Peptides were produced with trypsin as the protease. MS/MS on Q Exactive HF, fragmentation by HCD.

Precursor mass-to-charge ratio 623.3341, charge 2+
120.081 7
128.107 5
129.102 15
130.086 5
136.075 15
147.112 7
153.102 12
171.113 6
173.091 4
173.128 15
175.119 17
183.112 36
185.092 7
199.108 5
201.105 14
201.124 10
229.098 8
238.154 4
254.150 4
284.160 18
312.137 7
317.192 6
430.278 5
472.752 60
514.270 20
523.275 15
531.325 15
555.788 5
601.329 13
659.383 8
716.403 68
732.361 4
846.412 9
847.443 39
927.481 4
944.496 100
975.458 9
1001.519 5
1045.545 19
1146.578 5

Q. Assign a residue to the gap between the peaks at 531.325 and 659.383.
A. Measured gap 128.058 versus residue mass 128.059: a match to glutamine (Q).

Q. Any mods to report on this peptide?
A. The answer is no.

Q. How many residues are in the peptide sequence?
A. 12 amino acid residues.

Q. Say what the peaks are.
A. 171.11 -> int(TP-CO) | 173.13 -> a2 | 175.12 -> y1 | 183.11 -> b2-H2O | 199.11 -> int(TP) | 201.11 -> int(PM-CO) | 201.12 -> b2 | 229.10 -> int(PM) | 284.16 -> b3-H2O | 317.19 -> y3 | 430.28 -> y4 | 472.75 -> y9++ | 514.27 -> y10-H2O++ | 523.28 -> y10++ | 531.33 -> y5 | 659.38 -> y6 | 716.40 -> y7 | 847.44 -> y8 | 944.50 -> y9 | 1045.55 -> y10

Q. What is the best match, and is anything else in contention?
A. VTTPMGQTIAAR (confidence 99%)